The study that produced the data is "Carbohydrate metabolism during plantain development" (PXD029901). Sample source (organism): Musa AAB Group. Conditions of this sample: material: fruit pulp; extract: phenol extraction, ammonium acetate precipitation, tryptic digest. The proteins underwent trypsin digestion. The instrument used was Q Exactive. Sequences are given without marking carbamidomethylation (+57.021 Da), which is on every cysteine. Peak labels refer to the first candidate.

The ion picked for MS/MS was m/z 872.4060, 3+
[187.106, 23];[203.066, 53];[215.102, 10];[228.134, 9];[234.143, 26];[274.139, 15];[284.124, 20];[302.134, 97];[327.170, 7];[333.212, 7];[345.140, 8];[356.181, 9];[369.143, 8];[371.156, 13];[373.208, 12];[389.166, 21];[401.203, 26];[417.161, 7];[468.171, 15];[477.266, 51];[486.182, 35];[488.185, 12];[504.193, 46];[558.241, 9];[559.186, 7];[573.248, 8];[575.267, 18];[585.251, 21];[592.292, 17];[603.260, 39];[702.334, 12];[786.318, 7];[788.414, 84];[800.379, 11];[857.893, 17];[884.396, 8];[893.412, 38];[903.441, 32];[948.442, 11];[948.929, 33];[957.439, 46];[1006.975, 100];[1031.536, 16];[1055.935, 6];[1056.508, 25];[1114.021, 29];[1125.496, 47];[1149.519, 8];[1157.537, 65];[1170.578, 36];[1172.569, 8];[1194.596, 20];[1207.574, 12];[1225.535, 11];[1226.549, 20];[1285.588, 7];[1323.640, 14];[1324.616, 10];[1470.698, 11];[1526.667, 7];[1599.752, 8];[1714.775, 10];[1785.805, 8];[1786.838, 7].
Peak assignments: 234.143: y2; 333.212: y3; 477.266: y5; 592.292: y6; 788.414: y8; 903.441: y9; 1031.536: y10; 1194.596: y11; 1323.640: y12; 1470.698: y13; 1599.752: y14; 800.379: y14++; 1714.775: y15; 857.893: y15++; 1785.805: y16; 893.412: y16++; 957.439: y17++; 1006.975: y18++; 1056.508: y19++; 1114.021: y20++; 1157.537: y21++; 203.066: b2; 302.134: b3; 389.166: b4; 504.193: b5; 603.260: b6; 702.334: b7; 575.267: y6-NH3; 948.442: y17-H2O++; 948.929: y17-NH3++; 284.124: b3-H2O; 371.156: b4-H2O; 486.182: b5-H2O; 585.251: b6-H2O; 884.396: b9-NH3; 274.139: a3; 187.106: internal VS; 215.102: internal DV; 228.134: internal VQ; 401.203: internal VSDV; 417.161: internal DVSD
Peptide: SDVSDVVQAN(deam)EFEYKDPVDGSVSK (almost certain)
Modified residues: deamidation on N10; Theoretical neutral mass: 2614.1922 Da; Mass error: +1.5 ppm; Bonds covered: 19 of 23; Precursor neutral mass: 2614.196 Da; Order not shown by the fragments: S1-D2, P17-V18, G20-S21, S23-K24